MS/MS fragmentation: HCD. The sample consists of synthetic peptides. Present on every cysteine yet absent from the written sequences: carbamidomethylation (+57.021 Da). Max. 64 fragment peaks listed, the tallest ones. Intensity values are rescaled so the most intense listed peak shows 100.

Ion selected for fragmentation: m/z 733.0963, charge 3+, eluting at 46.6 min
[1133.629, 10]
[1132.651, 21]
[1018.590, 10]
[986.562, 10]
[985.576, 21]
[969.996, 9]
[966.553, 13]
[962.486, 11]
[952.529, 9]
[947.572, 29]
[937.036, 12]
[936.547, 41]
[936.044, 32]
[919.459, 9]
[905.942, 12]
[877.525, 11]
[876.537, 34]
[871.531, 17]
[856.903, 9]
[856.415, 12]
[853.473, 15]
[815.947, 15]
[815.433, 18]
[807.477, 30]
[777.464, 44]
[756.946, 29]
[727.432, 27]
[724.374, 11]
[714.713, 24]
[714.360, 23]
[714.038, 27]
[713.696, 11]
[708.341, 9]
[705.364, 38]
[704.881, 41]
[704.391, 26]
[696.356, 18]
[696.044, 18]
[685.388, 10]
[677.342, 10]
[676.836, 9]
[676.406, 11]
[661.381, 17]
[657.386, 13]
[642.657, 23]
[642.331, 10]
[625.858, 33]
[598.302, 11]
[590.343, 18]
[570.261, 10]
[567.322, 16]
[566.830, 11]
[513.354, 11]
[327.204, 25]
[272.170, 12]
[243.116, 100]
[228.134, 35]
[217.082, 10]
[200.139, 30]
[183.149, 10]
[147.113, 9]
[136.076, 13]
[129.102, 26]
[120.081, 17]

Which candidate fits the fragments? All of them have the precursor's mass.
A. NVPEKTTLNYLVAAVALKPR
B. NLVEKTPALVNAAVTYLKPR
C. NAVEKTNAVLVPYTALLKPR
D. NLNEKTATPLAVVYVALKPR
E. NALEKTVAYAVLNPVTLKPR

B, namely NLVEKTPALVNAAVTYLKPR. Matching the b and y ions to the spectrum gives 2 for A, 22 for B, 2 for C, 4 for D and 2 for E.

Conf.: 99%
Assigned peaks: Imm-Y 136.076; a(2) 200.139; b(2) 228.134; y(2) 272.170; b(3) 327.204; y(4) 513.354; y(10)^2 566.830; b(5)-NH3 567.322; b(11)^2 590.343; b(12)^2 625.858; y(18)^3 657.386; b(13)^2 661.381; y(5) 676.406; b(6) 685.388; prec-NH3^3 727.432; y(14)^2 756.946; y(6) 777.464; y(15)^2 807.477; b(8) 853.473; y(16)^2 871.531; y(7) 876.537; y(17)^2 936.044; y(17)^2 13C 936.547; y(8) 947.572; b(9) 966.553; y(18)^2 985.576; y(9) 1018.590; y(10) 1132.651